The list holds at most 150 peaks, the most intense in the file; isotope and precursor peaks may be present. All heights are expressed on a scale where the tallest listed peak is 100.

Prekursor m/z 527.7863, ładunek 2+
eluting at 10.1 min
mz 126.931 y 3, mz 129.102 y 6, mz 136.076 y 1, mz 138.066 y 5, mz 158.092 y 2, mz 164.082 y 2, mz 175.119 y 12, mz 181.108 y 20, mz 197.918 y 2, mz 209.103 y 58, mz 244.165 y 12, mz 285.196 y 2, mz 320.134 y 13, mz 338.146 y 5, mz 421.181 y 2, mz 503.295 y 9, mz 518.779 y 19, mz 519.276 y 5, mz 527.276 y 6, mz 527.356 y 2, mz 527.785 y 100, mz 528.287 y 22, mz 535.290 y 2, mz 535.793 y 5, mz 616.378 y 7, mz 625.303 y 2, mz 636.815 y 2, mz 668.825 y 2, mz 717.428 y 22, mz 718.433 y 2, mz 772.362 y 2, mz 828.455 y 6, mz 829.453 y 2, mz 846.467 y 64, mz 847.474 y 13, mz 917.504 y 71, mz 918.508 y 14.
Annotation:
y1-NH3 158.092
y1 175.119
a2 181.108
b2 209.103
b3-H2O 320.134
b3 338.146
b4-H2O 421.181
y4 503.295
precursor-H2O(2+) 518.779
precursor-H2O(2+) isotope 519.276
precursor(2+) 527.785
precursor(2+) isotope 528.287
y5 616.378
y6 717.428
y6 isotope 718.433
y7-H2O 828.455
y7-H2O isotope 829.453
y7 846.467
y7 isotope 847.474
y8 917.504
y8 isotope 918.508
Call: HAETISLQR
Match probability: 0.99
Modifications: none; Molecular formula: C44H75N15O15; Precursor error: +1.3 ppm; Share of listed intensity explained: 89%; Cleavages seen: 6 of 8; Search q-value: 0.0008; Measured neutral mass: 1053.558 Da

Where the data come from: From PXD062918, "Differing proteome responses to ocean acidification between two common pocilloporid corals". Sample origin: Stylophora pistillata. Recorded for this sample: material: whole body tissue; treatment: seawater pCO2 ~940 ppm; time: 62 days; medium: seawater at 28 C; method: Q Exactive HF, label-free. Cleaved with trypsin. These are HCD spectra.